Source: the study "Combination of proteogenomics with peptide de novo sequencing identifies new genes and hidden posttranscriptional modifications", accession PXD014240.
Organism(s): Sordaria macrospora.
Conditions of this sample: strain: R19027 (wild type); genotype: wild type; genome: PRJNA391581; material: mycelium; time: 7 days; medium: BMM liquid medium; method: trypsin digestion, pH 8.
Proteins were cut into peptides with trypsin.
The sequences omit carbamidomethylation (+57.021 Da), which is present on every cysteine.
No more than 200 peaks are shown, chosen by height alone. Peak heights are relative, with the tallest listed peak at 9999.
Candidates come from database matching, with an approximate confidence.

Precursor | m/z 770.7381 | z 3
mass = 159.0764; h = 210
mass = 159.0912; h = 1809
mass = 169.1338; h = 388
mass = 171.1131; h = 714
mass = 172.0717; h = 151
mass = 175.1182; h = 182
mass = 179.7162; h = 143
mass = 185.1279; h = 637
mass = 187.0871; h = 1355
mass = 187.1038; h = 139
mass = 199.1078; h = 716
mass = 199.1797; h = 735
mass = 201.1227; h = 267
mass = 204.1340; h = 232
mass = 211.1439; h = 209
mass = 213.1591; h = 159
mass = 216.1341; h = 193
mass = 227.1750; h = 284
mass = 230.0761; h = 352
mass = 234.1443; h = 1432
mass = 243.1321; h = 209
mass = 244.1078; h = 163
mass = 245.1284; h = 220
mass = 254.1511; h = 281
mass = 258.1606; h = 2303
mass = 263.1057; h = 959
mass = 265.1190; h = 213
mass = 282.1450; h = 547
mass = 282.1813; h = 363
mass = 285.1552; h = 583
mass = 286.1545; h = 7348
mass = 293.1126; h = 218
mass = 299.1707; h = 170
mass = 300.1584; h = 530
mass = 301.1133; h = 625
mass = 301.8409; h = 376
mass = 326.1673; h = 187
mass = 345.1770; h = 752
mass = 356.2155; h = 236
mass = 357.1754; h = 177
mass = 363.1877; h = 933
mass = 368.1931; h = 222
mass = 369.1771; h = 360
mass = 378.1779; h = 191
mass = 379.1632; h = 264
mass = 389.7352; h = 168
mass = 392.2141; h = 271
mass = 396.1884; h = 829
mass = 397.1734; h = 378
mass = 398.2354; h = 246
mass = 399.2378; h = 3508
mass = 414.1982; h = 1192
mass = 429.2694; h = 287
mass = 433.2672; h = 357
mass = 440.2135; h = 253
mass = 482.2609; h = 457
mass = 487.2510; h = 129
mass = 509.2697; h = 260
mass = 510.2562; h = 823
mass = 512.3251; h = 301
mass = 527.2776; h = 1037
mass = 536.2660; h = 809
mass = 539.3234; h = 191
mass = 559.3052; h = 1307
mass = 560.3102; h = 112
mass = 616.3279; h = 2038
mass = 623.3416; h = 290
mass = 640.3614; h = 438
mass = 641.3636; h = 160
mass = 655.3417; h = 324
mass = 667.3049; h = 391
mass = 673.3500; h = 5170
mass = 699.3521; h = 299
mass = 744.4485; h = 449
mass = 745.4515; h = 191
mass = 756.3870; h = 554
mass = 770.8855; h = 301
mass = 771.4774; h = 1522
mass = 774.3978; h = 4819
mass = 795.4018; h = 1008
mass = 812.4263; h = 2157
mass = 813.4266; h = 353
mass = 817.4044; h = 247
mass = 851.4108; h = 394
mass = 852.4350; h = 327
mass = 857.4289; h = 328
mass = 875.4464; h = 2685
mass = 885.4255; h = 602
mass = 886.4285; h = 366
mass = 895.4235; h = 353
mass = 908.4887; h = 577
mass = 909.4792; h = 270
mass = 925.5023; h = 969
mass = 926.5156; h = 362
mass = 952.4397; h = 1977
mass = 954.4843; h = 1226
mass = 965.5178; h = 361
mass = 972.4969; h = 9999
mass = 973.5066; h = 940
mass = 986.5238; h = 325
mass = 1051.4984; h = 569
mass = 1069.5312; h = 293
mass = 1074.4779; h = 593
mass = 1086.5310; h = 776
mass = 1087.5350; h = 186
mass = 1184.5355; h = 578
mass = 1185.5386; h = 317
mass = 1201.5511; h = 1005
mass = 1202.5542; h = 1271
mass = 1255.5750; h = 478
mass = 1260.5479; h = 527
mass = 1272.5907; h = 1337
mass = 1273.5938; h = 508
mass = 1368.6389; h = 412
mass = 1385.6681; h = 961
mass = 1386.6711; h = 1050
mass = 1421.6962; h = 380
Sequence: VWLIENGILADNPTTGGPVESK (0.99)
Chemical formula: C103H164N26O34
Precursor mass error: +0.9 ppm
Bonds covered: 16 of 21
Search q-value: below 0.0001
Organism: Sordaria macrospora
Fragment annotation:
internal TG: 159.0764
immonium W: 159.0912
internal GI: 171.1131
internal NG: 172.0717
internal LA: 185.1279
internal PT: 199.1078
internal LI-CO: 199.1797
y2-H2O+: 216.1341
internal LI: 227.1750
internal DN: 230.0761
y2+: 234.1443
internal IE: 243.1321
internal GPV: 254.1511
a2+: 258.1606
internal NGI: 285.1552
b2+: 286.1545
y6-NH3++: 300.1584
internal ENG: 301.1133
internal PVE: 326.1673
y3-H2O+: 345.1770
internal LIE: 356.2155
internal IEN: 357.1754
y3+: 363.1877
internal NGIL: 398.2354
b3+: 399.2378
internal IENG: 414.1982
b4+: 512.3251
y5+: 559.3052
y5+ isotope: 560.3102
y6+: 616.3279
y7-H2O+: 655.3417
y7+: 673.3500
y8-H2O+: 756.3870
y8+: 774.3978
b7-NH3+: 795.4018
b7+: 812.4263
b7+ isotope: 813.4266
y9-H2O+: 857.4289
y9+: 875.4464
b8-NH3+: 908.4887
b8+: 925.5023
y10-H2O+: 954.4843
y10+: 972.4969
y10+ isotope: 973.5066
y11+: 1086.5310
y11+ isotope: 1087.5350
y12-NH3+: 1184.5355
y12-NH3+ isotope: 1185.5386
y12+: 1201.5511
y12+ isotope: 1202.5542
y13-NH3+: 1255.5750
y13+: 1272.5907
y13+ isotope: 1273.5938
y14-NH3+: 1368.6389
y14+: 1385.6681
y14+ isotope: 1386.6711